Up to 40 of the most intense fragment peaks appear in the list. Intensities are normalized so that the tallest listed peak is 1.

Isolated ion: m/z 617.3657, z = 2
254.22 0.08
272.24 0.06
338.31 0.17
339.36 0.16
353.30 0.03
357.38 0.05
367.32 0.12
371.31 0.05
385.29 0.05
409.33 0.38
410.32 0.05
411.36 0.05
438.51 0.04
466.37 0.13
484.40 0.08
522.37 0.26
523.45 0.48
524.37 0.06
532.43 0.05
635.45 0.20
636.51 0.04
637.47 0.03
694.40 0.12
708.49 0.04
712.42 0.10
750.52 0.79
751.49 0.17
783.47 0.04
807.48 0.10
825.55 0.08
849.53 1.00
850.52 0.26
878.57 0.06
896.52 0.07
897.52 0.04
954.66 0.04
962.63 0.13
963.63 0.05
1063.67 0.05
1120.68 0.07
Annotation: 338.31: y2 +YR, 409.33: y3 +A, 522.37: y4 +I, 635.45: y5 +L, 750.52: y6 +D, 849.53: y7 +V, 962.63: y8 +I, 1063.67: y9 +T, 532.43: y9^2, 1120.68: y10 +G, 272.24: b3 +IGT, 385.29: b4 +I, 484.40: b5 +V, 712.42: b7 +DL, 825.55: b8 +I, 896.52: b9 +A, 523.45: y9-H2O^2, 254.22: b3-H2O, 367.32: b4-H2O, 466.37: b5-H2O, 694.40: b7-H2O, 807.48: b8-H2O, 878.57: b9-H2O, 357.38: a4, 410.32: y3 isotope, 636.51: y5 isotope, 751.49: y6 isotope, 850.52: y7 isotope, 897.52: b9 isotope, 963.63: y8 isotope
First choice: IGTIVDLIAYR (99%)
Mods: none | Elemental formula: C57H96N14O16 | Monoisotopic mass: 1232.7129 Da | Precursor mass error: +3.2 ppm | Cleavages seen: 9 of 10 | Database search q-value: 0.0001 | Organism: Bdellovibrio bacteriovorus | Neutral mass: 1232.717 Da | Order taken from the database: Y10-R11

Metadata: Sample details: organism: Bdellovibrio bacteriovorus; material: cells; extract: sucrose gradient top fraction (soluble cytosolic proteins); method: LTQ Orbitrap Velos, CID, 120 min stepped gradient. The digest was prepared with trypsin. MS/MS fragmentation: CID. MS2 resolution: low (0.5 m/z tolerance).